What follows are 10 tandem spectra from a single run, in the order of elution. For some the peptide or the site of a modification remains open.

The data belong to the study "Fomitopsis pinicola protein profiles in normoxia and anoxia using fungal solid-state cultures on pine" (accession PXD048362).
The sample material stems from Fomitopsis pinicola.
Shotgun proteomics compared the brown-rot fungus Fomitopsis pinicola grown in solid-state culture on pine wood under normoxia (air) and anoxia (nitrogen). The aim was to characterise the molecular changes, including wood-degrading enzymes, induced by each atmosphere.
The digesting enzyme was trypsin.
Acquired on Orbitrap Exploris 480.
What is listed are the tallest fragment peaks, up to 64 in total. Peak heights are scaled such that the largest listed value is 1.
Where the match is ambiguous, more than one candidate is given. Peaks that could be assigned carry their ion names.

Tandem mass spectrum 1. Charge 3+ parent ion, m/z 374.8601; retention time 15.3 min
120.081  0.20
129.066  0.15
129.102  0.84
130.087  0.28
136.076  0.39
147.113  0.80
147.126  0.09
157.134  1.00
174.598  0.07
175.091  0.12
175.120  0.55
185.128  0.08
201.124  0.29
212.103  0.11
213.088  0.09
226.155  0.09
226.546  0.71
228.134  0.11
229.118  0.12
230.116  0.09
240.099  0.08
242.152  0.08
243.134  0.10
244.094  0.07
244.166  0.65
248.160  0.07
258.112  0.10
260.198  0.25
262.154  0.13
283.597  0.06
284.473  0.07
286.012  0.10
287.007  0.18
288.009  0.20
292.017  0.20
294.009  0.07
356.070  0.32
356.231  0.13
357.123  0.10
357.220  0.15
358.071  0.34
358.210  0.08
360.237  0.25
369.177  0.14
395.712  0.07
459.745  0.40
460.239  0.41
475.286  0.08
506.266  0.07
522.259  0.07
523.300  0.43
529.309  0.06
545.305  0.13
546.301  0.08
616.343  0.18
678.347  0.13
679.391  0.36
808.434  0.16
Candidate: no reliable match
Neutral mass: 1121.558 Da

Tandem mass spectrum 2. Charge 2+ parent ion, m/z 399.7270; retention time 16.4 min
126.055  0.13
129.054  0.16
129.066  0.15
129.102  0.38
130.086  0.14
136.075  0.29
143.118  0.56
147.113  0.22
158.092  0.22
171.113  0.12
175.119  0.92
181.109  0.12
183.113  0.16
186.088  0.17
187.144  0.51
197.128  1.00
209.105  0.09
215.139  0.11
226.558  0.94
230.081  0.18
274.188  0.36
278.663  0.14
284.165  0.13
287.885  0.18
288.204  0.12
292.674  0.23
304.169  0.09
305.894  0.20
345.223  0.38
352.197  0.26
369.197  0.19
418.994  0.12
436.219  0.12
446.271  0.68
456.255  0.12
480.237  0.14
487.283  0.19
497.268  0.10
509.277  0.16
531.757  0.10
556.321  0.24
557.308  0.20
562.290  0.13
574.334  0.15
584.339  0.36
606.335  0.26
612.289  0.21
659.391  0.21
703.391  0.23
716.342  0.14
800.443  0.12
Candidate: no peptide assigned
Neutral mass: 797.439 Da

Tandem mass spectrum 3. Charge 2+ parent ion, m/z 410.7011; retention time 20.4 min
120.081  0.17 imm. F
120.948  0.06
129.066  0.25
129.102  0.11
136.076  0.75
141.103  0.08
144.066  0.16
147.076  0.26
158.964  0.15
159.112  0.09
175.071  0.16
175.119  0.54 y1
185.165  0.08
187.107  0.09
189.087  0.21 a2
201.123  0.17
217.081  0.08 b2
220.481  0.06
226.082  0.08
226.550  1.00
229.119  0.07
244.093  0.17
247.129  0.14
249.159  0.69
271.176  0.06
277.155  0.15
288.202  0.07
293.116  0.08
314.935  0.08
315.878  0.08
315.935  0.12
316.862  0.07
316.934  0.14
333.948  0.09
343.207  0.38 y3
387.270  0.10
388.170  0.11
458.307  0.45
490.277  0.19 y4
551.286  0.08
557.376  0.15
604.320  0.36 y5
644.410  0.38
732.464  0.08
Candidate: DTNFPAR, low, 55%; something unlisted, low, 45%
Neutral mass: 819.388 Da

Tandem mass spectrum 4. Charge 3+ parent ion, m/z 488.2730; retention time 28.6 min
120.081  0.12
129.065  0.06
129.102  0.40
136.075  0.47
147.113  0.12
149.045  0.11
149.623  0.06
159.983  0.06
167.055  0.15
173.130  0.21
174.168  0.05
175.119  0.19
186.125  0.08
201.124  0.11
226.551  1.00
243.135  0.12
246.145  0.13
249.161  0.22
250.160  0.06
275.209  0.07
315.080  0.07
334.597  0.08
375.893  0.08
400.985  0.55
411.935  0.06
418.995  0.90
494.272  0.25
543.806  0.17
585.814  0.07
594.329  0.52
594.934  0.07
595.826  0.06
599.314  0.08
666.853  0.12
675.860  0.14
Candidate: not identified
Neutral mass: 1461.797 Da

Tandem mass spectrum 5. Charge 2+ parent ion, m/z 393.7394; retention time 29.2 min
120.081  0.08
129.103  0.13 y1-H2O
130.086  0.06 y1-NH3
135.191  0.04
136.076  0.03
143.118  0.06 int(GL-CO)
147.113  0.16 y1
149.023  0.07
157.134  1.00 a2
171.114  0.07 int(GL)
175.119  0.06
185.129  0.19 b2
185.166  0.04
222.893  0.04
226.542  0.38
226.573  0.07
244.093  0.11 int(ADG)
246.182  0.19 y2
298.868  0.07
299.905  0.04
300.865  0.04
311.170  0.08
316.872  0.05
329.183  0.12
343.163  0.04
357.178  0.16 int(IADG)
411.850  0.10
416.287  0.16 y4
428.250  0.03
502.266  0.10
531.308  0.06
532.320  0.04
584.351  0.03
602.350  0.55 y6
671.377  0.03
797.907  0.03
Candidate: AIADGLVK, low, 45%; AIADGIVK, low, 45%
Mass alone cannot separate the I and L versions.
Neutral mass: 785.464 Da

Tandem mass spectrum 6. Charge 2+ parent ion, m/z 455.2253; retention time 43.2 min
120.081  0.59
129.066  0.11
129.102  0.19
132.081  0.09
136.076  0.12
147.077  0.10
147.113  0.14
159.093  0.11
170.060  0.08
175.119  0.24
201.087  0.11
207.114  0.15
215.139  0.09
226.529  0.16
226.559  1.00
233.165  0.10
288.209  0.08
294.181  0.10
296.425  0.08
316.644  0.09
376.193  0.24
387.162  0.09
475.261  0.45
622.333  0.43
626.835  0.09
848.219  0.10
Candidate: no reliable match
Neutral mass: 908.436 Da

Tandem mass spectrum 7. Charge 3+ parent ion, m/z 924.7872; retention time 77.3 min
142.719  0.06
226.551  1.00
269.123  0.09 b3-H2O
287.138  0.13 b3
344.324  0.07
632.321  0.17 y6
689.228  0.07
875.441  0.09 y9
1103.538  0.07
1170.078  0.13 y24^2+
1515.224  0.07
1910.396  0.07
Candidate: ATNFPETATHAIDFGPGGLSGVGPMTAR, very low, 30%; ATNFPETATHAIDFGPGGISGVGPMTAR, very low, 30%; something unlisted, low, 40%
Mass alone cannot separate the I and L versions.
Neutral mass: 2771.340 Da

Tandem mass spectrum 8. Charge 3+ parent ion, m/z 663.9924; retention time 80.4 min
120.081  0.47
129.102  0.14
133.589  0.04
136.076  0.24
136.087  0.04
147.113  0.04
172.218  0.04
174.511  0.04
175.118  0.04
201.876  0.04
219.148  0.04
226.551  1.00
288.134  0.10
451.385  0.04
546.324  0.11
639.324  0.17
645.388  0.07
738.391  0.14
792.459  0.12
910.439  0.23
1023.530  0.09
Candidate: unknown
Neutral mass: 1988.955 Da

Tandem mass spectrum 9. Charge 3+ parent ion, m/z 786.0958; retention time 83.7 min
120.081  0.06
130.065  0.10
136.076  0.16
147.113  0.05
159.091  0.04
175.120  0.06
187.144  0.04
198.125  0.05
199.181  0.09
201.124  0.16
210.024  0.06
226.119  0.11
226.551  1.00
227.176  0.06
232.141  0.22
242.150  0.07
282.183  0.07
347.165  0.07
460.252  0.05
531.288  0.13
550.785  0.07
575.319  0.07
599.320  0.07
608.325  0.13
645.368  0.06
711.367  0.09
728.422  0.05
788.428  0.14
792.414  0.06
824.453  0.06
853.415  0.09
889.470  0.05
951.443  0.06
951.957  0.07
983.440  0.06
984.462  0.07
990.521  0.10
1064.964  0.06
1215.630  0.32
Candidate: unassigned
Neutral mass: 2355.266 Da

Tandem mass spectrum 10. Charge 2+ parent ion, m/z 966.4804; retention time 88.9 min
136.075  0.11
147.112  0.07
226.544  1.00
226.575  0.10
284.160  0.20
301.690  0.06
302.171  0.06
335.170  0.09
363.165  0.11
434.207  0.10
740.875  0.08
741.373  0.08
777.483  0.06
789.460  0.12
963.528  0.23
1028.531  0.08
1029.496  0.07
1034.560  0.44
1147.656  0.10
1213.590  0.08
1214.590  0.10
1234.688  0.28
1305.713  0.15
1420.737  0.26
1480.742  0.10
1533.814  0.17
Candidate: no peptide assigned
Neutral mass: 1930.946 Da